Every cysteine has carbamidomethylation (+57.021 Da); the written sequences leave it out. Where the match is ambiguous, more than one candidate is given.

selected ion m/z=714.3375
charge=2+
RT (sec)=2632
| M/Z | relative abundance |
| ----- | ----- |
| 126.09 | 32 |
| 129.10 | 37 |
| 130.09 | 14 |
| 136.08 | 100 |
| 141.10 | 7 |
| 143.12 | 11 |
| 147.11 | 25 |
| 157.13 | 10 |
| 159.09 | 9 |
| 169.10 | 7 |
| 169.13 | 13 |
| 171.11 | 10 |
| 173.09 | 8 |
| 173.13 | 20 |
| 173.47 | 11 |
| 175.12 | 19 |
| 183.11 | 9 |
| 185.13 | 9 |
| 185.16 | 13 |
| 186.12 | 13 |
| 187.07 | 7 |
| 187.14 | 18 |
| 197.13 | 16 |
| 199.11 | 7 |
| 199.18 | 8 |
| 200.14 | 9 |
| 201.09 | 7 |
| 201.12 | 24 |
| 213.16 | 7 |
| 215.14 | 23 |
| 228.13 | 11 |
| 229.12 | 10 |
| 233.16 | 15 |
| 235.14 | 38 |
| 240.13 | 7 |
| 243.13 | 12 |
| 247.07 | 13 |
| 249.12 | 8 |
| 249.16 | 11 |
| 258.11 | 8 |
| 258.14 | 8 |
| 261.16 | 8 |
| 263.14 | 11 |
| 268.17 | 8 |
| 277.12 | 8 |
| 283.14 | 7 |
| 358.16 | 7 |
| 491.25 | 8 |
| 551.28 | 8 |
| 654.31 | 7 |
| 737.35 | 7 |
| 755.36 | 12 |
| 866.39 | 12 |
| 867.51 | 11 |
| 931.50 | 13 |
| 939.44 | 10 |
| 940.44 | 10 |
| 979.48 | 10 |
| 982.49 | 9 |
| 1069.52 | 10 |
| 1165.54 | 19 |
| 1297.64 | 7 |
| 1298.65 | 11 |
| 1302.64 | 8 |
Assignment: VYGELEADFEQK
Confidence: 99%
Mods: none | Molecular formula: C64H94N14O23 | Calculated mass: 1426.6616 Da | Intensity explained: 34% | Backbone bonds with an ion: 6 of 11 | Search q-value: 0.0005 | Order not shown by the fragments: V1-Y2, G3-E4, A7-D8, F9-Q11
Explained peaks: 136.08 Imm-Y; 235.14 a2; 129.10 y1-H2O; 147.11 y1; 1165.54 y10; 130.09 y1-NH3; 866.39 y7; 263.14 b2; 979.48 y8; 551.28 y4; 258.14 y2-NH3; 737.35 y6

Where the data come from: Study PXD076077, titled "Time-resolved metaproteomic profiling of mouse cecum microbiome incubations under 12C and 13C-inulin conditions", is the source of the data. Mouse cecal microbial communities were incubated anaerobically in diluted medium with inulin, either unlabeled or uniformly 13C-labeled, to trace substrate assimilation into proteins by proteomic stable isotope probing. Samples were taken over a 24-hour time course (0–24 h) with biological replicates and analysed by label-free metaproteomics. Cecal microbial cells incubated anaerobically at 37 °C in 10-fold diluted Gifu medium with 4 g/l inulin or U-13C-inulin; proteins trypsin-digested; label-free DDA LC-MS/MS on Orbitrap Fusion. The proteins had been digested by trypsin. Setup: Orbitrap Fusion, HCD.